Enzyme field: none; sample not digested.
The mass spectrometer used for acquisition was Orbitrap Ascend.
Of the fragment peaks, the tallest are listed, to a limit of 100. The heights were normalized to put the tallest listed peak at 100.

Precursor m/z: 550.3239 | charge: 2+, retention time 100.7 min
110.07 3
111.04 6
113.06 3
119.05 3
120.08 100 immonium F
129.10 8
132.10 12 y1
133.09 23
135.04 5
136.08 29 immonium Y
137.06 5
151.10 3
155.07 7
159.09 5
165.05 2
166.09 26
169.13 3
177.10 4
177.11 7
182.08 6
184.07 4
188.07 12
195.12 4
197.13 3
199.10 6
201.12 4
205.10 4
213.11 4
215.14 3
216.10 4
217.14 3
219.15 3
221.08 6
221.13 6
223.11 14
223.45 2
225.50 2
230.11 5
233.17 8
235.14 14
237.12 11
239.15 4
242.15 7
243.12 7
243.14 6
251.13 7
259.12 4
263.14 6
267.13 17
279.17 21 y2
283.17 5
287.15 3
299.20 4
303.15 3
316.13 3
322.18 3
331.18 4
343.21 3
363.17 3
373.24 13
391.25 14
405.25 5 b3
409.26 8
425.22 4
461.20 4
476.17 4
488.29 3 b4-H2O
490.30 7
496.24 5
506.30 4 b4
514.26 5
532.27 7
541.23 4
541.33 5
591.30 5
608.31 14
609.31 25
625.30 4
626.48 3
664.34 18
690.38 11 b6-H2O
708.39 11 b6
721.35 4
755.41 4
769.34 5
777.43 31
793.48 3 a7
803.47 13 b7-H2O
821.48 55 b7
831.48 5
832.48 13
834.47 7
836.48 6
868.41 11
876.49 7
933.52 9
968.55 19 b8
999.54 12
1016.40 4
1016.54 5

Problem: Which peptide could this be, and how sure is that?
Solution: {"KYITTTLFL": "very strong"}